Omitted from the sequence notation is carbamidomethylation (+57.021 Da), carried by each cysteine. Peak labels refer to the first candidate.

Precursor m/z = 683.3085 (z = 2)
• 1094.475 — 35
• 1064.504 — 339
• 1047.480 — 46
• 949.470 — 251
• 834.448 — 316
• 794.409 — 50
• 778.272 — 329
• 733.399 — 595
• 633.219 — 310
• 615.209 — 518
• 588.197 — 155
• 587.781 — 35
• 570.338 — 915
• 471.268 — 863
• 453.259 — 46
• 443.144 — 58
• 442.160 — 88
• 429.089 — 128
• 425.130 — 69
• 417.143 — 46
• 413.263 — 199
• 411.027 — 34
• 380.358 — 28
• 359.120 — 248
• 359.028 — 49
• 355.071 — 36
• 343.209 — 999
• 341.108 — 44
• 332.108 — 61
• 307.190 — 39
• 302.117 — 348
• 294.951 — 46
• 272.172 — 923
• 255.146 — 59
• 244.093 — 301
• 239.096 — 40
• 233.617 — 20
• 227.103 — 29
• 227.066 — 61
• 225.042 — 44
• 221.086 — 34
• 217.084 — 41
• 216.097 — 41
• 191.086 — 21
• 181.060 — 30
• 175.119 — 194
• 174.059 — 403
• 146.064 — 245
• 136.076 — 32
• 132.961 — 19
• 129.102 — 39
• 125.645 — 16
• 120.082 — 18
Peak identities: 136.076 (imm(Y)), 146.064 (a1), 174.059 (b1), 175.119 (y1), 216.097 (internal QD-CO), 217.084 (internal DT), 244.093 (internal QD), 255.146 (y2-NH3), 272.172 (y2), 302.117 (b2), 332.108 (internal DDT), 343.209 (y3), 359.120 (internal QDD), 417.143 (b3), 453.259 (y4-H2O), 471.268 (y4), 570.338 (y5), 587.781 (y10-H2O++), 615.209 (b5-H2O), 633.219 (b5), 733.399 (y6), 778.272 (b6-H2O), 834.448 (y7), 949.470 (y8), 1047.480 (y9-NH3), 1064.504 (y9)
Possible identities:
  (ac)-MQDDTYVQAPR	0.99
Formula: C57H88N16O21S
Monoisotopic mass: 1364.6031 Da
Share of listed intensity explained: 86%
Backbone bonds with an ion: 10 of 10
Taxon: Homo sapiens
Neutral mass: 1364.602 Da
Residues whose order the peaks leave open: none

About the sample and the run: In terms of species, the sample is from Homo sapiens. MS2 fragmentation method: HCD.